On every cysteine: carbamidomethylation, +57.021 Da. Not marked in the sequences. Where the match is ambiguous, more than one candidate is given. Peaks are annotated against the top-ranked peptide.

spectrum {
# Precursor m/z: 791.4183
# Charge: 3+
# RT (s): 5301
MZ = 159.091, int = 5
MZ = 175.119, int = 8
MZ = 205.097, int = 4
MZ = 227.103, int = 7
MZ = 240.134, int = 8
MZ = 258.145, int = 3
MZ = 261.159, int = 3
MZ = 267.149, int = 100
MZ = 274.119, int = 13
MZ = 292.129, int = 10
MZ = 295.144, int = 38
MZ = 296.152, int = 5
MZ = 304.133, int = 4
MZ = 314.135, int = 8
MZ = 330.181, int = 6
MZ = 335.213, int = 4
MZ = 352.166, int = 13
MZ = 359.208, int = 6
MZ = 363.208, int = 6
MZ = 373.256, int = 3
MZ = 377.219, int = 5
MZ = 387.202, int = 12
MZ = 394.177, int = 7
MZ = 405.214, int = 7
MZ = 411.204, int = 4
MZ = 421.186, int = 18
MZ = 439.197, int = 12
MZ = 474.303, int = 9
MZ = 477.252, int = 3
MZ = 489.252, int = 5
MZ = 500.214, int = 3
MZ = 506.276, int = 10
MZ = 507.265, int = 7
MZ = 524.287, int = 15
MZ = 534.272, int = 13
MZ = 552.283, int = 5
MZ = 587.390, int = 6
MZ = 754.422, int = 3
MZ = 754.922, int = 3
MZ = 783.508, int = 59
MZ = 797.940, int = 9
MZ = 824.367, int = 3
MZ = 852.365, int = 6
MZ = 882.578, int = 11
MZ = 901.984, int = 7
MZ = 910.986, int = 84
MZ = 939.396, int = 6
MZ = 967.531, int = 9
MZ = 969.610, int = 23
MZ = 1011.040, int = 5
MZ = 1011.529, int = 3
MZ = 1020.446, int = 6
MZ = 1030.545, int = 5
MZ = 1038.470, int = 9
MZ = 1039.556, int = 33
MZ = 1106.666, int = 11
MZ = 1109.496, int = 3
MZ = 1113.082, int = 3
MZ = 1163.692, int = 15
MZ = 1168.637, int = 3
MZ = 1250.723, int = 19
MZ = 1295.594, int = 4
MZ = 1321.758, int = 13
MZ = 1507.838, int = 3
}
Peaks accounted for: 267.149: a2, 910.986: y17++, 783.508: y7, 295.144: b2, 1039.556: y20++, 969.610: y9, 1250.723: y12, 421.186: b4-H2O, 524.287: a5, 1163.692: y11, 274.119: int(SW), 352.166: b3, 1321.758: y13, 534.272: b5-H2O, 439.197: b4, 1106.666: y10, 882.578: y8, 292.129: int(FGS), 474.303: y4, 797.940: y15++, 967.531: y18++, 240.134: int(GSL-H2O), 175.119: y1, 314.135: int(PES), 405.214: int(FGSL), 901.984: y17-H2O++, 227.103: int(PE), 587.390: y5, 1030.545: y20-H2O++, 1011.040: y19++, 552.283: b5, 159.091: Imm-W, 205.097: int(FG), 411.204: a4, 754.922: y14++ 13C, 500.214: int(PESW), 258.145: int(GSL), 1113.082: y21++, 1507.838: y14, 754.422: y14++, 373.256: y3
Best hit: FFGSLPESWASGHSVPVITVVR (0.99)
Chemical formula: C111H166N28O30 | Precursor error: +0.3 ppm | Explained intensity: 83% | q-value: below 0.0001 | Organism: Bos taurus

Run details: Derived from Bos taurus. Sample details: material: anterior pituitary; time: 21 weeks of age. Proteolysis: trypsin. Recorded with HCD fragmentation (instrument: Q Exactive HF).